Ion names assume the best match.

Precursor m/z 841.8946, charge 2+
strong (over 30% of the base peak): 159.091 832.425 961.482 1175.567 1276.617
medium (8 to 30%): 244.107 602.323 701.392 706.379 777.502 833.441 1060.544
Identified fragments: 159.09 is W immonium; 244.11 is internal GW; 602.32 is y5; 701.39 is y6; 832.43 is y7; 961.48 is y8; 1060.54 is y9; 1175.57 is y10; 1276.62 is y11
Sequences that fit:
* YGWTDVEMVEIQGR (0.99)
Mods: none; Calculated monoisotopic mass: 1681.7770 Da; Share of listed intensity explained: 91%; Bond coverage: 7 of 13; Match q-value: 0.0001; From protein: tRNA (adenine(58)-N(1))-methyltransferase catalytic subunit TRM61 (GCD14, P46959); Order taken from the database: Y1-W3, E10-R14

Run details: Species sampled: Saccharomyces cerevisiae. Protease used: trypsin. Spectra were recorded on Q Exactive using HCD fragmentation.